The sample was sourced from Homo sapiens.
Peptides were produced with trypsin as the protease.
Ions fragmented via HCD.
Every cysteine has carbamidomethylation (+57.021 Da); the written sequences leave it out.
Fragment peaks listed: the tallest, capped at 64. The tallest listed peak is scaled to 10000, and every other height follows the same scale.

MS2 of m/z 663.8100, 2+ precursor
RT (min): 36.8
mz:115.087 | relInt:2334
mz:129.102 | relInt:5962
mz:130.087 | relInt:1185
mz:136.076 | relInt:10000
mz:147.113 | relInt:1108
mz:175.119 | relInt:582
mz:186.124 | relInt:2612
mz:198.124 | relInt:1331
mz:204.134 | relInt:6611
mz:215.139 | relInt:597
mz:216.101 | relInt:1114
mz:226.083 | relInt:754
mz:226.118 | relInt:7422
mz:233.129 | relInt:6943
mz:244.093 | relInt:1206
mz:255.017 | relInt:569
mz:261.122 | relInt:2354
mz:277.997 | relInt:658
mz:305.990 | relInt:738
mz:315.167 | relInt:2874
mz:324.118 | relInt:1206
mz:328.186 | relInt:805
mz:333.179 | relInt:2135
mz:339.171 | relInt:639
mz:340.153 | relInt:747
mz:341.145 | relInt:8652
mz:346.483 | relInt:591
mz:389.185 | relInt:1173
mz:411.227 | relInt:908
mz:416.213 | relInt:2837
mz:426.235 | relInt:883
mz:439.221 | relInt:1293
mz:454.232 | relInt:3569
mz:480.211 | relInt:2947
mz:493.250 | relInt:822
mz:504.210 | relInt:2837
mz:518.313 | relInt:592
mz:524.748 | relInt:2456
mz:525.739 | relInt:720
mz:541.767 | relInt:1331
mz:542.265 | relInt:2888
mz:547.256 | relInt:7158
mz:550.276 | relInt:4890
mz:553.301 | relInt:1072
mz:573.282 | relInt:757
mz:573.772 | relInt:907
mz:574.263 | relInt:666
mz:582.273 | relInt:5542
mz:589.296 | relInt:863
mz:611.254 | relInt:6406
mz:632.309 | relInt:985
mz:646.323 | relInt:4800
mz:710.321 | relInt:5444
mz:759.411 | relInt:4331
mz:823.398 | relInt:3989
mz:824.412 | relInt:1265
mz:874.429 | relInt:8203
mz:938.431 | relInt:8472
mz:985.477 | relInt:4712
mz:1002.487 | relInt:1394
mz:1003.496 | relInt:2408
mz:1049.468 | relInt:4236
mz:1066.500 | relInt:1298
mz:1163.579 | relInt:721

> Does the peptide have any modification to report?
Yes. Modification entry: oxidation on M8.

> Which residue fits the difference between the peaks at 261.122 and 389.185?
The spacing comes out at 128.063. That corresponds to glutamine (Q), residue mass 128.059.

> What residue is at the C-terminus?
Lysine, symbol K.

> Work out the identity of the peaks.
129.10 y1-H2O | 130.09 y1-NH3 | 136.08 Imm-Y | 147.11 y1 | 186.12 y2-H2O | 198.12 PQ-CO internal | 204.13 y2 | 226.12 PQ internal | 233.13 a2 | 244.09 QD internal | 261.12 b2 | 315.17 y3-H2O | 328.19 DLV internal | 333.18 y3 | 341.15 PQD internal | 389.19 b3 | 416.21 y4-CH4SO | 454.23 PQDL internal | 480.21 y4 | 504.21 b4 | 524.75 y9-H2O++ | 547.26 y5-CH4SO | 550.28 y10-CH4SO++ | 553.30 PQDLV internal | 573.77 y10-NH3++ | 582.27 y10++ | 611.25 y5 | 646.32 y6-CH4SO | 710.32 y6 | 759.41 y7-CH4SO | 823.40 y7 | 874.43 y8-CH4SO | 938.43 y8 | 1002.49 y9-CH4SO | 1049.47 y9-NH3 | 1066.50 y9

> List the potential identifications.
1. YPQDLVMM(ox)EGK [probable]

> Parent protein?
Tumor necrosis factor ligand superfamily member 6 (FASLG, P48023), residues 218 to 228.

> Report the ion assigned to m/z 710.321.
That peak, m/z 710.321, is y6: the last 6 residues (VMMEGK), charge 1+.

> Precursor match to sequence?
By calculation the m/z is 663.8071, which means an error of +4.4 ppm.